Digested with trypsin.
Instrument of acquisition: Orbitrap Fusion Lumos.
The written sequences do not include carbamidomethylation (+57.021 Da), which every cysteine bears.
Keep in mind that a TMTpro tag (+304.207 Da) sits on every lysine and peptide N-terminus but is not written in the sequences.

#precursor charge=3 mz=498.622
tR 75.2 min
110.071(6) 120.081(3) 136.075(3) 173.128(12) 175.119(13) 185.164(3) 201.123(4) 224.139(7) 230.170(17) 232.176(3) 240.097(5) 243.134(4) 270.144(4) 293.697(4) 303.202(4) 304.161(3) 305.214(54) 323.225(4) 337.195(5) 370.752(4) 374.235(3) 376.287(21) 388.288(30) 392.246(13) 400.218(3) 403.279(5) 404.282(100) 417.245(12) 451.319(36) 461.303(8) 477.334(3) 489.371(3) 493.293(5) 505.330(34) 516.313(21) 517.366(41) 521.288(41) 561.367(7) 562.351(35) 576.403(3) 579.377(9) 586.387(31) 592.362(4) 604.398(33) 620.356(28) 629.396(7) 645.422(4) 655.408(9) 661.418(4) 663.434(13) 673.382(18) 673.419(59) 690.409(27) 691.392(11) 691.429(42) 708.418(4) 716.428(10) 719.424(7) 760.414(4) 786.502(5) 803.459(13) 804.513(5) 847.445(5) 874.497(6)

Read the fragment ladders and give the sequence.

The uncharged mass of the precursor at m/z 498.622 (3+) is 1492.844 Da.

y ions, from the C-terminus, starting at water plus a proton (19.018):
y1 175.119: +156.101 = R
y2 304.161: +129.042 = E
y3 417.245: +113.084 = L/I
y4 516.313: +99.068 = V
y5 629.396: +113.083 = L/I
y6 716.428: +87.032 = S
y7 803.459: +87.031 = S
y8 874.497: +71.038 = A
Mass difference, last y ion to MH+: 619.35 = a gap (residues unknown)

b series, read from the N-terminus, beginning at a proton (1.007):
b1 392.246: +391.239 = S with the terminal +304.21
b2 521.288: +129.042 = E
b3 620.356: +99.068 = V
b4 691.392: +71.036 = A

Peptide match SEVASSLVLER; calc. mass 1492.842 Da. The ladders do not distinguish L from I.

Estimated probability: 0.99
Explained peaks:
175.12	y1
304.16	y2
305.21	tag ion
392.25	b1
400.22	y3-NH3
417.25	y3
493.29	a2
516.31	y4
521.29	b2
592.36	a3
620.36	b3
629.40	y5
673.38	b4-H2O
691.39	b4
716.43	y6
760.41	b5-H2O
803.46	y7
847.45	b6-H2O
874.50	y8